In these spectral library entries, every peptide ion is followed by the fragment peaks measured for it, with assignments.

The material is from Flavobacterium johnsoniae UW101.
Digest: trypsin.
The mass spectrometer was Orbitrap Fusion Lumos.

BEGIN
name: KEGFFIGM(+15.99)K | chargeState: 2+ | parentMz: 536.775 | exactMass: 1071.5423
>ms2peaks
pico 120.08 intens. 0.09 <F immonium>
pico 129.10 intens. 1.00 <y1-H2O>
pico 130.09 intens. 0.09 <y1-NH3>
pico 147.11 intens. 0.15 <y1>
pico 195.11 intens. 0.03
pico 205.06 intens. 0.02
pico 212.14 intens. 0.03
pico 213.12 intens. 0.09
pico 222.12 intens. 0.05
pico 230.15 intens. 0.09 <a2>
pico 231.15 intens. 0.02
pico 233.16 intens. 0.02
pico 240.13 intens. 0.22 <b2-H2O>
pico 241.12 intens. 0.08 <b2-NH3>
pico 258.14 intens. 0.08 <b2>
pico 269.16 intens. 0.02
pico 287.17 intens. 0.28 <a3>
pico 294.15 intens. 0.09 <y2>
pico 298.14 intens. 0.02 <b3-NH3>
pico 307.14 intens. 0.02
pico 315.17 intens. 0.02 <b3>
pico 334.14 intens. 0.07 <y3-NH3>
pico 351.17 intens. 0.30 <y3>
pico 352.17 intens. 0.14 <internal-GFF>
pico 400.25 intens. 0.14 <y4-CH4SO>
pico 417.21 intens. 0.02
pico 434.24 intens. 0.04 <a4>
pico 435.20 intens. 0.03
pico 453.21 intens. 0.04
pico 462.23 intens. 0.03 <b4>
pico 463.20 intens. 0.04
pico 464.25 intens. 0.11 <y4>
pico 481.21 intens. 0.07 <internal-EGFF>
pico 487.26 intens. 0.04
pico 495.77 intens. 0.03
pico 496.26 intens. 0.22
pico 504.78 intens. 0.41 <prec-CH4SO 2+>
pico 522.27 intens. 0.02
pico 528.26 intens. 0.08 <prec-NH3 2+>
pico 547.32 intens. 0.14 <y5-CH4SO>
pico 564.28 intens. 0.02
pico 566.29 intens. 0.02
pico 581.30 intens. 0.05 <a5>
pico 592.28 intens. 0.04 <b5-NH3>
pico 605.30 intens. 0.02
pico 609.30 intens. 0.09 <b5>
pico 611.26 intens. 0.02
pico 611.32 intens. 0.11 <y5>
pico 694.39 intens. 0.11 <a6>
pico 722.38 intens. 0.06 <b6>
pico 733.40 intens. 0.02
pico 751.41 intens. 0.58 <a7>
pico 758.39 intens. 0.04 <y6>
pico 761.39 intens. 0.03 <b7-H2O>
pico 762.38 intens. 0.02 <b7-NH3>
pico 779.40 intens. 0.10 <b7>
pico 815.41 intens. 0.30 <y7>
pico 831.34 intens. 0.02
pico 862.44 intens. 0.17 <b8-CH4SO>
pico 880.45 intens. 0.60 <y8-CH4SO>
pico 890.43 intens. 0.04
pico 923.46 intens. 0.03
pico 926.44 intens. 0.08 <b8>
pico 944.45 intens. 0.27 <y8>
END
Confidence: secure

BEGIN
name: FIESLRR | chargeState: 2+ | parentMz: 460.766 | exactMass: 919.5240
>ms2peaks
pico 102.05 intens. 0.02 <E immonium>
pico 110.07 intens. 0.02
pico 112.09 intens. 0.10 <R-NH3 immonium>
pico 120.08 intens. 0.70 <F immonium>
pico 129.10 intens. 0.06
pico 130.09 intens. 0.01
pico 136.07 intens. 0.02
pico 147.11 intens. 0.03
pico 157.11 intens. 0.03 <y1-H2O>
pico 158.09 intens. 0.02 <y1-NH3>
pico 175.12 intens. 0.55 <y1>
pico 186.12 intens. 0.01
pico 215.14 intens. 0.03 <internal-IE-CO>
pico 233.16 intens. 1.00 <a2>
pico 243.13 intens. 0.04 <internal-IE>
pico 253.16 intens. 0.02
pico 257.66 intens. 0.02 <y4-NH3 2+>
pico 258.14 intens. 0.02
pico 261.16 intens. 0.18 <b2>
pico 266.17 intens. 0.26 <y4 2+>
pico 276.15 intens. 0.02
pico 314.19 intens. 0.04 <y2-NH3>
pico 315.16 intens. 0.03
pico 321.69 intens. 0.01 <y5-H2O 2+>
pico 330.69 intens. 0.12 <y5 2+>
pico 331.22 intens. 0.02 <y2>
pico 333.18 intens. 0.14
pico 357.22 intens. 0.02 <internal-SLR>
pico 375.23 intens. 0.04
pico 378.72 intens. 0.02 <y6-NH3 2+>
pico 387.23 intens. 0.23 <y6 2+>
pico 390.20 intens. 0.03 <b3>
pico 427.28 intens. 0.03 <y3-NH3>
pico 439.76 intens. 0.02
pico 443.26 intens. 0.10
pico 444.24 intens. 0.02
pico 444.30 intens. 0.03 <y3>
pico 446.26 intens. 0.02
pico 451.76 intens. 0.07 <prec-H2O 2+>
pico 452.76 intens. 0.03
pico 471.30 intens. 0.03
pico 477.23 intens. 0.02 <b4>
pico 486.26 intens. 0.10 <internal-ESLR>
pico 489.31 intens. 0.02
pico 504.27 intens. 0.12
pico 513.32 intens. 0.02 <y4-H2O>
pico 514.31 intens. 0.20 <y4-NH3>
pico 531.33 intens. 0.11 <y4>
pico 582.33 intens. 0.04
pico 599.35 intens. 0.03
pico 600.34 intens. 0.16
pico 617.36 intens. 0.04
pico 618.35 intens. 0.08
pico 625.34 intens. 0.09
pico 626.33 intens. 0.03
pico 642.36 intens. 0.10 <y5-H2O>
pico 643.35 intens. 0.68 <y5-NH3>
pico 660.37 intens. 0.35 <y5>
pico 713.43 intens. 0.03
pico 718.42 intens. 0.04 <a6>
pico 746.41 intens. 0.12 <b6>
pico 756.43 intens. 0.15 <y6-NH3>
pico 764.42 intens. 0.20
pico 773.46 intens. 0.07 <y6>
END
Confidence: secure

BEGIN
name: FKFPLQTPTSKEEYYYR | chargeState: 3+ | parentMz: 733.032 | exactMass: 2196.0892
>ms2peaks
pico 171.11 intens. 0.05
pico 175.12 intens. 0.17 <y1>
pico 183.15 intens. 0.21 <internal-PL-CO>
pico 211.14 intens. 0.15 <internal-PL>
pico 212.10 intens. 0.06 <internal-QT-H2O>
pico 216.10 intens. 0.05
pico 216.13 intens. 0.04 <internal-SK>
pico 217.13 intens. 0.07 <internal-FP-CO>
pico 230.11 intens. 0.04 <internal-QT>
pico 231.15 intens. 0.11
pico 242.15 intens. 0.06 <internal-LQ>
pico 244.09 intens. 0.07
pico 245.13 intens. 0.09 <internal-FP>
pico 258.16 intens. 0.09 <b2-H2O>
pico 259.14 intens. 0.05 <b2-NH3>
pico 276.17 intens. 0.35 <b2>
pico 288.20 intens. 0.05
pico 304.16 intens. 0.23
pico 338.18 intens. 0.06 <y2>
pico 339.20 intens. 0.27 <internal-PLQ>
pico 358.21 intens. 0.05 <internal-FPL>
pico 385.25 intens. 0.04
pico 405.23 intens. 0.09 <b3-H2O>
pico 414.23 intens. 0.06 <internal-PTSK>
pico 415.16 intens. 0.06
pico 422.24 intens. 0.07
pico 423.24 intens. 0.35 <b3>
pico 440.25 intens. 0.09 <internal-PLQT>
pico 486.27 intens. 0.05 <internal-FPLQ>
pico 501.24 intens. 0.05 <y3>
pico 664.30 intens. 0.22 <y4>
pico 668.31 intens. 0.14 <y10 2+>
pico 718.83 intens. 0.06 <y11 2+>
pico 764.85 intens. 0.04
pico 765.35 intens. 0.06
pico 773.86 intens. 0.06 <y12-H2O 2+>
pico 774.35 intens. 0.11 <y12-NH3 2+>
pico 789.42 intens. 0.16
pico 793.35 intens. 0.20 <y5>
pico 835.39 intens. 0.05
pico 839.40 intens. 0.04 <y13 2+>
pico 839.91 intens. 0.05 <y13 2+ isotope>
pico 853.42 intens. 0.10
pico 857.49 intens. 0.06
pico 887.93 intens. 0.21 <y14 2+>
pico 888.49 intens. 0.15
pico 922.39 intens. 0.30 <y6>
pico 952.48 intens. 0.19
pico 961.46 intens. 0.08 <y15 2+>
pico 961.97 intens. 0.13 <y15 2+ isotope>
pico 1044.58 intens. 0.09
pico 1050.48 intens. 0.10 <y7>
pico 1137.51 intens. 0.17 <y8>
pico 1158.62 intens. 0.07
pico 1238.56 intens. 0.12 <y9>
pico 1291.59 intens. 0.04
pico 1317.60 intens. 0.09 <y10-H2O>
pico 1318.60 intens. 0.10 <y10-H2O isotope>
pico 1335.61 intens. 1.00 <y10>
pico 1392.63 intens. 0.11
pico 1436.66 intens. 0.31 <y11>
pico 1547.69 intens. 0.08 <y12-NH3>
pico 1564.72 intens. 0.11 <y12>
pico 1677.79 intens. 0.07 <y13>
END
Confidence: secure

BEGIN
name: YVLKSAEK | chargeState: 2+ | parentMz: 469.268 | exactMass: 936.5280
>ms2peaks
pico 102.05 intens. 0.04 <E immonium>
pico 110.07 intens. 0.04
pico 112.09 intens. 0.02
pico 115.05 intens. 0.01
pico 129.10 intens. 0.41 <y1-H2O>
pico 130.09 intens. 0.13 <y1-NH3>
pico 136.07 intens. 1.00 <Y immonium>
pico 147.11 intens. 0.18 <y1>
pico 159.08 intens. 0.03 <internal-SA>
pico 175.12 intens. 0.03
pico 181.06 intens. 0.02
pico 185.16 intens. 0.03
pico 187.07 intens. 0.01
pico 190.12 intens. 0.01
pico 213.12 intens. 0.01
pico 216.13 intens. 0.03 <internal-KS>
pico 226.12 intens. 0.02
pico 232.14 intens. 0.01
pico 235.14 intens. 0.98 <a2>
pico 240.13 intens. 0.04
pico 242.18 intens. 0.10 <internal-LK>
pico 258.14 intens. 0.06 <y2-H2O>
pico 263.14 intens. 0.25 <b2>
pico 268.13 intens. 0.01
pico 275.21 intens. 0.03
pico 276.15 intens. 0.05 <y2>
pico 278.11 intens. 0.07
pico 284.17 intens. 0.01
pico 288.12 intens. 0.03 <internal-SAE>
pico 297.15 intens. 0.01
pico 315.16 intens. 0.05
pico 338.20 intens. 0.04 <y6 2+>
pico 347.19 intens. 0.07 <y3>
pico 369.20 intens. 0.03
pico 376.21 intens. 0.06
pico 387.74 intens. 0.09 <y7 2+>
pico 398.20 intens. 0.02
pico 400.25 intens. 0.03 <internal-LKSA>
pico 416.21 intens. 0.08 <y4-H2O>
pico 426.20 intens. 0.02
pico 434.22 intens. 0.38 <y4>
pico 444.21 intens. 0.05
pico 445.31 intens. 0.03
pico 501.30 intens. 0.02
pico 511.28 intens. 0.02
pico 529.29 intens. 0.09
pico 530.25 intens. 0.02
pico 544.30 intens. 0.03 <y5-H2O>
pico 547.31 intens. 0.04
pico 548.25 intens. 0.27
pico 562.32 intens. 0.28 <y5>
pico 574.35 intens. 0.02
pico 591.35 intens. 0.01 <b5>
pico 612.29 intens. 0.02
pico 628.36 intens. 0.03
pico 645.39 intens. 0.02
pico 657.39 intens. 0.09 <y6-H2O>
pico 661.34 intens. 0.05
pico 662.39 intens. 0.01 <b6>
pico 675.40 intens. 0.89 <y6>
pico 756.46 intens. 0.02 <y7-H2O>
pico 774.47 intens. 0.18 <y7>
pico 791.42 intens. 0.02 <b7>
pico 824.40 intens. 0.01
END
Confidence: secure

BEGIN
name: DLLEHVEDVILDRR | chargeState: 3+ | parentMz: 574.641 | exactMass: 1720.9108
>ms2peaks
pico 166.11 intens. 0.31 <y2 2+>
pico 166.79 intens. 0.08
pico 175.12 intens. 0.33 <y1>
pico 201.12 intens. 1.00 <a2>
pico 229.12 intens. 0.48 <b2>
pico 237.13 intens. 0.12 <internal-HV>
pico 331.22 intens. 0.27 <y2>
pico 380.19 intens. 0.13 <internal-LEH>
pico 386.24 intens. 0.19 <y6 2+>
pico 389.78 intens. 0.11
pico 417.90 intens. 0.33
pico 443.76 intens. 0.13 <y7 2+>
pico 454.91 intens. 0.24
pico 498.60 intens. 0.15 <y12 3+>
pico 508.28 intens. 0.22 <y8 2+>
pico 557.81 intens. 0.23 <y9 2+>
pico 612.96 intens. 0.12
pico 626.34 intens. 0.49 <y10 2+>
pico 626.84 intens. 0.51 <y10 2+ isotope>
pico 682.36 intens. 0.18 <y11-NH3 2+>
pico 690.86 intens. 0.46 <y11 2+>
pico 747.41 intens. 0.47 <y12 2+>
pico 998.53 intens. 0.17 <y8-NH3>
pico 1680.31 intens. 0.17
END
Confidence: secure